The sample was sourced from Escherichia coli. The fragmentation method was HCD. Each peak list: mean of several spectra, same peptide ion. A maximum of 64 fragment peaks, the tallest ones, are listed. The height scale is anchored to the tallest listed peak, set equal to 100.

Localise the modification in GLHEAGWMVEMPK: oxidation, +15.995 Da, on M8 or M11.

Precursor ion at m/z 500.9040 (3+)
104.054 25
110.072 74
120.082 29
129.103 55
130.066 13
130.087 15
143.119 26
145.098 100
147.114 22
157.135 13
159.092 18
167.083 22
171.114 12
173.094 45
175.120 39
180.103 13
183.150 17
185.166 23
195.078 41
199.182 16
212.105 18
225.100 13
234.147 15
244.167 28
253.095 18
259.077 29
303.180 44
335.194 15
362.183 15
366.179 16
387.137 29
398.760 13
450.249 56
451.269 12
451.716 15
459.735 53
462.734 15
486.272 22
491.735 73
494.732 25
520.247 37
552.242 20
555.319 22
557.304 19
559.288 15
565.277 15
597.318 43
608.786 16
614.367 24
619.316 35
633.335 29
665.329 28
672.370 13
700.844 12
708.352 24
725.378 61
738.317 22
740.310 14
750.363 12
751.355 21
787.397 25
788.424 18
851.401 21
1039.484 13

The modification is on M11: GLHEAGWMVEM(ox)PK. Ion evidence (y(4) at 520.247 and y(5) at 619.316) fits M11, not M8.

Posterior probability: 99%
Marked peaks: 110.072 (immonium H), 129.103 (y(1)-H2O), 520.247 (y(4)), 619.316 (y(5)), 244.167 (y(2)), 143.119 (a(2)), 104.054 (immonium M), 147.114 (y(1)), 555.319 (y(5)-CH4SO), 751.355 (b(7)), 159.092 (immonium W), 130.087 (y(1)-NH3), 565.277 (b(6)), 750.363 (y(6)), 171.114 (b(2))